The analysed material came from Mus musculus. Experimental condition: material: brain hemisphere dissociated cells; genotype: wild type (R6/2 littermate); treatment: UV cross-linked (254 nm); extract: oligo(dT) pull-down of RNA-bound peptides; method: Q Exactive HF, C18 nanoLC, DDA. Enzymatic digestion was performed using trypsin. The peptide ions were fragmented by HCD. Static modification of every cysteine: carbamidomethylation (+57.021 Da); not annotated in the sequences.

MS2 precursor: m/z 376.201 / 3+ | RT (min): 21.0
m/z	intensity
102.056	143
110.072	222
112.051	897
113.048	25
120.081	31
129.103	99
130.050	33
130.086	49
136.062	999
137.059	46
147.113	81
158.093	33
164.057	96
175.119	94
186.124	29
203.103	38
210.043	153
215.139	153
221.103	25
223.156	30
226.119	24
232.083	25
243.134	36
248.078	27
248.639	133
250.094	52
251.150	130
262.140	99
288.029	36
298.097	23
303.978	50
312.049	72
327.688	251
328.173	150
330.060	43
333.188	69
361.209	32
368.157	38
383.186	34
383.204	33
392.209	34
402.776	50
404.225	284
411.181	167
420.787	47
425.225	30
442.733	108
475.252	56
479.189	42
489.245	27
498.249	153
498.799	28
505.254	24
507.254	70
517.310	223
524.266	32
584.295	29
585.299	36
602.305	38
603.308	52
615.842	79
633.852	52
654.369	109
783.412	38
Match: LETEHLASAR (99%)
Modifications: none
Formula: C47H79N15O17
Calculated monoisotopic mass: 1125.5778 Da
Cleavages seen: 8 of 9
Taxon: Mus musculus
Neutral mass: 1125.581 Da
Order not fixed by the main ion series: S8-A9
Marked peaks: 102.06 immonium E; 110.07 immonium H; 158.09 y1-NH3; 175.12 y1; 215.14 a2; 243.13 b2; 327.69 y6^2; 333.19 y3; 368.16 int. TEH; 383.20 y7-H2O^2; 392.21 y7^2; 404.23 y4; 442.73 y8^2; 498.25 y9-H2O^2; 507.25 y9^2; 517.31 y5; 654.37 y6; 783.41 y7